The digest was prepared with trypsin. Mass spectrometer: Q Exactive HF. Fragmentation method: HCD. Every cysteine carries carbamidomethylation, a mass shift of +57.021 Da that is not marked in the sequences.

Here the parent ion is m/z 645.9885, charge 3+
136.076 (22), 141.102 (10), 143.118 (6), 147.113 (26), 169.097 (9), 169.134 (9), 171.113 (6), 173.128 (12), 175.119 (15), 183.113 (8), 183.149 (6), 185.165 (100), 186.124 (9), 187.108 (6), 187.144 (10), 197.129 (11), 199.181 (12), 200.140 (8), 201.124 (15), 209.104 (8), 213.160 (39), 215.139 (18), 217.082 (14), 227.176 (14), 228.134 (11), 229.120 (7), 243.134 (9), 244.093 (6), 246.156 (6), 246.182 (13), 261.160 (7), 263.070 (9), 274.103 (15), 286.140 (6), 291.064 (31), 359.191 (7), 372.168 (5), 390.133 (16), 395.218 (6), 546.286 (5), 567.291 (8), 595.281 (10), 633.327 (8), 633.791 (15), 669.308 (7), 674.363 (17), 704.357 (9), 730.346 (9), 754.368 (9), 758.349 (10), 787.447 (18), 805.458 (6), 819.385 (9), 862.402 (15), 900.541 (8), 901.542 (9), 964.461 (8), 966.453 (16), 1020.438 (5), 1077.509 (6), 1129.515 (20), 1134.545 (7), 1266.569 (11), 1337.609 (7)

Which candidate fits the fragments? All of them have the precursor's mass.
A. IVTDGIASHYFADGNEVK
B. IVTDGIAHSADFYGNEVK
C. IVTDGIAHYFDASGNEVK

It is C, IVTDGIAHYFDASGNEVK. b and y ions matched to peaks: 10 for A, 11 for B and 15 for C.

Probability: 0.99
Peak assignments:
185.165,a2
213.160,b2
147.113,y1
136.076,imm(Y)
1129.515,y10
966.453,y9
862.402,y16 2+
201.124,VT internal
274.103,TDG internal
633.791,y11 2+
217.082,TD internal
246.182,y2
173.128,VT-CO internal
1266.569,y11
819.385,y8
704.357,y7
754.368,y14 2+
183.113,VT-H2O internal
209.104,AH internal
633.327,y6
229.120,EV internal
669.308,y12 2+
1337.609,y12
395.218,b8-H2O 2+
171.113,GI internal
244.093,NE internal
143.118,GI-CO internal
286.140,DGI internal
372.168,AHY internal
546.286,y5